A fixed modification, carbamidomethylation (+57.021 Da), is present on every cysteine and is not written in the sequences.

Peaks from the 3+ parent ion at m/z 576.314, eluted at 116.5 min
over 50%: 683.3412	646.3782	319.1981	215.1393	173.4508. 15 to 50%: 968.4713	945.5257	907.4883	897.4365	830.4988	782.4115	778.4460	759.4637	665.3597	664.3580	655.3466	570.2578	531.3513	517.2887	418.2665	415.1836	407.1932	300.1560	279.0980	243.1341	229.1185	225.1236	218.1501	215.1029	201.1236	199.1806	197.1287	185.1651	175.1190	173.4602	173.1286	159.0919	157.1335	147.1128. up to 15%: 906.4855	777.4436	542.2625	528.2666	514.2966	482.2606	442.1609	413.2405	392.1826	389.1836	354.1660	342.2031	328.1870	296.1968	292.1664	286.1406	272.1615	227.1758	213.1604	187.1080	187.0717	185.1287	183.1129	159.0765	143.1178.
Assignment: KYDYIVDAIDLVTAK (firm)
Mods: none
Molecular formula: C80H127N17O25
Bond coverage: 13 of 14
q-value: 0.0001
Organism: Fusobacterium nucleatum
Residues the ladder does not order: K1-Y2
Peak annotations: 646.3782 y6, 683.3412 b5, 319.1981 y3, 229.1185 ID internal, 897.4365 b7, 201.1236 y2-NH3, 147.1128 y1, 570.2578 b4, 218.1501 y2, 531.3513 y5, 759.4637 y7, 655.3466 a5, 418.2665 y4, 945.5257 y9, 215.1029 VD internal, 415.1836 DAID internal, 830.4988 y8, 407.1932 b3, 782.4115 b6, 157.1335 AI-CO internal, 279.0980 YD internal, 300.1560 DAI internal, 968.4713 b8, 185.1651 IV-CO internal, 159.0765 DA-CO internal, 442.1609 YDY internal, 328.1870 IVD internal, 292.1664 b2, 185.1287 AI internal, 187.1080 VD-CO internal, 187.0717 DA internal, 342.2031 IDL internal, 392.1826 DYI internal, 389.1836 b3-H2O, 272.1615 VTA internal, 286.1406 VDA internal, 213.1604 IV internal, 542.2625 a4, 413.2405 AIDL internal

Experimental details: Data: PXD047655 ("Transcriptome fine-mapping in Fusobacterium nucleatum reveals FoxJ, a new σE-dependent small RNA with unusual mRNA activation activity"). The specimen is from Fusobacterium nucleatum subsp. nucleatum ATCC 23726. Sample conditions: strain: ATCC 23726; material: cells; genome: NZ_CP028109.1. Cleavage enzyme: trypsin. The peptide ions were fragmented by HCD; the mass spectrometer was Orbitrap Fusion.